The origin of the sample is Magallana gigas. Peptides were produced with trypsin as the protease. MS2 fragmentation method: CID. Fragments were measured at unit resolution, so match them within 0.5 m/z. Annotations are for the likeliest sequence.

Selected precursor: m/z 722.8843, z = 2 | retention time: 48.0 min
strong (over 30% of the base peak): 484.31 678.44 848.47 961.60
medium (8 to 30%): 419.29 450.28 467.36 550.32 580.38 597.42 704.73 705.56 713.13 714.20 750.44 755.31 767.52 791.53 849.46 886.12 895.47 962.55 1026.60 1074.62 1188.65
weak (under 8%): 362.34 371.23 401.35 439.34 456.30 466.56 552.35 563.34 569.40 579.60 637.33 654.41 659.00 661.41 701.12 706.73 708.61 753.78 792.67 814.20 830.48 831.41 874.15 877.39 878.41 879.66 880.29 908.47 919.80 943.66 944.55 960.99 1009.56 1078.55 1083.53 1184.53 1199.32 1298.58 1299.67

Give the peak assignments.
362.34 y3 +TNK, 419.29 y4 +G, 550.32 y5 +M, 678.44 y6 +Q, 791.53 y7 +L, 848.47 y8 +G, 961.60 y9 +I, 1074.62 y10 +I, 1188.65 y11 +N, 659.00 y12^2 +Q, 371.23 b4, 484.31 b5 +I, 597.42 b6 +I, 654.41 b7 +G, 767.52 b8 +L, 895.47 b9 +Q, 1026.60 b10 +M, 1083.53 b11 +G, 1184.53 b12 +T, 401.35 y4-H2O, 661.41 y6-NH3, 830.48 y8-H2O, 831.41 y8-NH3, 944.55 y9-NH3, 467.36 b5-NH3, 580.38 b6-NH3, 637.33 b7-NH3, 750.44 b8-NH3, 1009.56 b10-NH3, 456.30 a5, 569.40 a6, 714.20 precursor-H2O^2, 792.67 y7 isotope, 849.46 y8 isotope, 962.55 y9 isotope

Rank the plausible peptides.
AGQNIIGLQMGTNK - 99%

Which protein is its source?
Transgelin (A0A8W8JID7), residues 178 to 191; number of other genes with the same peptide: 7.

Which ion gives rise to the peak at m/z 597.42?
It is b6 at m/z 597.42: the first 6 residues (AGQNII), charge 1+.

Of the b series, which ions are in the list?
b4, b5, b6, b7, b8, b9, b10, b11 and b12.

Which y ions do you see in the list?
y3, y4, y5, y6, y7, y8, y9, y10, y11 and y12.